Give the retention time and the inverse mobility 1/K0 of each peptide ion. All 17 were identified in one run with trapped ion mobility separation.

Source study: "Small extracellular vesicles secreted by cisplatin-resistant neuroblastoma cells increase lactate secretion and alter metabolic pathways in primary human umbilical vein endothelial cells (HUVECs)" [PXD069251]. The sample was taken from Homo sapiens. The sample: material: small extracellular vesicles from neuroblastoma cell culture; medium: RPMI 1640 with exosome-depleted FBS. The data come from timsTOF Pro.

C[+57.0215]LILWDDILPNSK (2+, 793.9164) RT 51.3 min; 1/K0 = 1.038
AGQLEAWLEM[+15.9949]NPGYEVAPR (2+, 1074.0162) RT 43.2 min; 1/K0 = 1.179
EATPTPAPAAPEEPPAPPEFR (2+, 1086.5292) RT 32.2 min; 1/K0 = 1.177
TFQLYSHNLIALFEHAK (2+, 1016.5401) RT 45.1 min; 1/K0 = 1.219
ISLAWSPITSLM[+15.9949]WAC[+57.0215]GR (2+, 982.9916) RT 54.2 min; 1/K0 = 1.138
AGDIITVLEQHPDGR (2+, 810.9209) RT 33.5 min; 1/K0 = 1.069
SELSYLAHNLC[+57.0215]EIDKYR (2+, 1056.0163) RT 38.3 min; 1/K0 = 1.256
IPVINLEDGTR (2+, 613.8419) RT 32.6 min; 1/K0 = 0.899
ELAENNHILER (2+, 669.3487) RT 16.7 min; 1/K0 = 0.969
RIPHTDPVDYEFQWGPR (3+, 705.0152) RT 32.5 min; 1/K0 = 0.890
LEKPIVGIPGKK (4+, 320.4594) RT 16.8 min; 1/K0 = 0.715
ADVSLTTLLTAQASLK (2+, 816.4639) RT 47.6 min; 1/K0 = 1.133
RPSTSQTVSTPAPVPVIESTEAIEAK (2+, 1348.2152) RT 34.5 min; 1/K0 = 1.309
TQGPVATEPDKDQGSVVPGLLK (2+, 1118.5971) RT 30.5 min; 1/K0 = 1.201
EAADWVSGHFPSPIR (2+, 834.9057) RT 35.7 min; 1/K0 = 1.040
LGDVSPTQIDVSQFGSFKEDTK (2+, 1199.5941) RT 37.7 min; 1/K0 = 1.230
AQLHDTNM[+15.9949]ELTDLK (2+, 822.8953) RT 19.5 min; 1/K0 = 1.060